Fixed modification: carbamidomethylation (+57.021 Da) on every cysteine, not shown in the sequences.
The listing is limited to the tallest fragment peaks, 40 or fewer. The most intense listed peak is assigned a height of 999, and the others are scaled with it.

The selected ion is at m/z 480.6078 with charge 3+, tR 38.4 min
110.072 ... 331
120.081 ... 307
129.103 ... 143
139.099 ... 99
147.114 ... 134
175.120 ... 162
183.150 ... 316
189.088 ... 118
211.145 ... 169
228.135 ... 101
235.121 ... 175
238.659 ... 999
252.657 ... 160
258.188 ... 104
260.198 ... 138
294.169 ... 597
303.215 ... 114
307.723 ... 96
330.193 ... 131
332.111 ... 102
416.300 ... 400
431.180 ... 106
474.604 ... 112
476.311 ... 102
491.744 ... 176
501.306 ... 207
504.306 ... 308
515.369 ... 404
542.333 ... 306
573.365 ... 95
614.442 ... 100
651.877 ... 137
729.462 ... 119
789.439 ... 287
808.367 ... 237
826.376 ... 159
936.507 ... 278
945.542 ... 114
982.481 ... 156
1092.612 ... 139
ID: RHPLFSEDVVLK [very strong]
Modified residues: none
Molecular formula: C66H106N18O18
Explained intensity: 42%
Source protein: Sorting nexin-8 (SNX8, Q9Y5X2)
Location: 161-172
Neutral mass: 1438.802 Da
Residues whose order the peaks leave open: R1-H2, P3-L4, S6-E7
Peak assignments: H immonium at 110.072 | F immonium at 120.081 | y1-H2O at 129.103 | y1 at 147.114 | b4++ at 252.657 | y2 at 260.198 | b2 at 294.169 | internal SED at 332.111 | internal SEDV at 431.180 | precursor-H2O+++ at 474.604 | a4 at 476.311 | b8++ at 491.744 | b4 at 504.306 | y5 at 573.365 | y7 at 789.439 | y8 at 936.507 | b8 at 982.481

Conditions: Origin (species): Homo sapiens. Note that fragmentation was by HCD.